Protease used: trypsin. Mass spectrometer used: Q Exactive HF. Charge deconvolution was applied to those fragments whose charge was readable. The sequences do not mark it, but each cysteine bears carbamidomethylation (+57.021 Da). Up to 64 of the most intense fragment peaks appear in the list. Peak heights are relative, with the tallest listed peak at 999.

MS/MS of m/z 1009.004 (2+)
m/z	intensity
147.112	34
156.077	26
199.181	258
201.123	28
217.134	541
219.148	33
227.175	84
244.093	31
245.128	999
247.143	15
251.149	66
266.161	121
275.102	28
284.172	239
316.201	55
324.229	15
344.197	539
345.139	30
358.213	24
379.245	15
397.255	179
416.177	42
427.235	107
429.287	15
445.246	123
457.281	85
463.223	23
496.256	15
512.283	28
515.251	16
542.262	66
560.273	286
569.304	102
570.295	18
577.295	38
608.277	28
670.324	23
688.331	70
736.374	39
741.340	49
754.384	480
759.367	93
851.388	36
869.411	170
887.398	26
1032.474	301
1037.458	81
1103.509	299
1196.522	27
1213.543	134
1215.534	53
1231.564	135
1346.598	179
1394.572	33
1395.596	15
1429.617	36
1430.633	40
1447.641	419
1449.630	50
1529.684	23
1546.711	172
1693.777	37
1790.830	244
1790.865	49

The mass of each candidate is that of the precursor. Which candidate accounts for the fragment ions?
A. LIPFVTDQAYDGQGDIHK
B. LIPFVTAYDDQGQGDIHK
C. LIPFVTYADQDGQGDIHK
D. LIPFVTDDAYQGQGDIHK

Option: A; peptide: LIPFVTDQAYDGQGDIHK.

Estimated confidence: 99%
Ion assignments:
147.112 y1
199.181 a2
201.123 internal VT
217.134 internal PF-CO
219.148 internal FV-CO
227.175 b2
244.093 internal DQ
245.128 internal PF
247.143 internal FV
251.149 internal IH
266.161 y2-H2O
284.172 y2
324.229 b3
344.197 internal PFV
345.139 internal TDQ
358.213 internal IPF
379.245 y3-H2O
397.255 y3
416.177 internal TDQA
445.246 internal PFVT
457.281 internal IPFV
512.283 y4
560.273 internal PFVTD
569.304 y5
688.331 internal PFVTDQ
736.374 y7-H2O
754.384 y7
869.411 y8
1032.474 y9
1103.509 y10
1231.564 y11
1346.598 y12
1447.641 y13
1529.684 y14-NH3
1546.711 y14
1693.777 y15
1790.830 y16